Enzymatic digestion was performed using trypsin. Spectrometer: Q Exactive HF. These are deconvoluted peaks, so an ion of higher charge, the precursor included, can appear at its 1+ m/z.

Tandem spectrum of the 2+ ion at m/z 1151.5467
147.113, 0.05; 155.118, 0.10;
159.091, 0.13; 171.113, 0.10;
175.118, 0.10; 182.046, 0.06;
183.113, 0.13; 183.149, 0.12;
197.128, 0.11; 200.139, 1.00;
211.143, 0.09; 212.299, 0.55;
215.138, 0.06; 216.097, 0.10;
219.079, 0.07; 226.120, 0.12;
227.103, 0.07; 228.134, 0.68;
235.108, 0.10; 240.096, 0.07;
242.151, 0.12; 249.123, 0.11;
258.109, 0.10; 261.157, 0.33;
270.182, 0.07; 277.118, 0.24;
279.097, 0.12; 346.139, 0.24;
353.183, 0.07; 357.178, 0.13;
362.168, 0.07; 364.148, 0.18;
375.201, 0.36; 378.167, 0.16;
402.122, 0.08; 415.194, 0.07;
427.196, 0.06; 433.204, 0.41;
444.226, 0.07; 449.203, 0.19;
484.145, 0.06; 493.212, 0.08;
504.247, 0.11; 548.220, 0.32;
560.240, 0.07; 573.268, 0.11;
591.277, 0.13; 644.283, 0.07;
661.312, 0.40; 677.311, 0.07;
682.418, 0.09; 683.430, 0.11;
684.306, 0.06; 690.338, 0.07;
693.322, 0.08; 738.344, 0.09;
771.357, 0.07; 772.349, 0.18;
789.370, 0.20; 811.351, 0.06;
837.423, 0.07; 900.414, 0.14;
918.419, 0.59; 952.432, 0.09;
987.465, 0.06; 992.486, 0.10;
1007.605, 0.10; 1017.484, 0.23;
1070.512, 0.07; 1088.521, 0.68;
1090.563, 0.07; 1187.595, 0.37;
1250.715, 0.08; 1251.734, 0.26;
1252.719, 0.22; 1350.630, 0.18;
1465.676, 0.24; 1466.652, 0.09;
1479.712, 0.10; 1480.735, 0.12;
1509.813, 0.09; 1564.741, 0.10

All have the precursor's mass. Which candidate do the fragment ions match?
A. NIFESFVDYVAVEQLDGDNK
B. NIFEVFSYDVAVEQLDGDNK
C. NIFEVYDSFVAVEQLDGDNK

A fits best. The number of matched b and y ions is 20 for A, 15 for B and 13 for C.

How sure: 99%
Fragment ions:
- y1, 147.113
- int. VA, 171.113
- a2, 200.139
- b2, 228.134
- int. SF, 235.108
- int. EQ-H2O, 240.096
- int. QL, 242.151
- int. FE-CO, 249.123
- int. EQ, 258.109
- y2, 261.157
- int. VAV, 270.182
- int. FE, 277.118
- int. DY, 279.097
- int. FES-H2O, 346.139
- int. VEQ, 357.178
- int. FVD, 362.168
- int. FES, 364.148
- b3, 375.201
- int. VDY, 378.167
- int. DGDN, 402.122
- y4-H2O, 415.194
- y4, 433.204
- int. SFVD, 449.203
- b4, 504.247
- y5, 548.220
- b5-H2O, 573.268
- b5, 591.277
- y6-NH3, 644.283
- y6, 661.312
- b6, 738.344
- y7-H2O, 771.357
- y7-NH3, 772.349
- y7, 789.370
- b7, 837.423
- y8-H2O, 900.414
- y8, 918.419
- b8, 952.432
- y9, 1017.484
- y10-H2O, 1070.512
- y10, 1088.521
- y11, 1187.595
- y12, 1350.630
- y13, 1465.676
- y14, 1564.741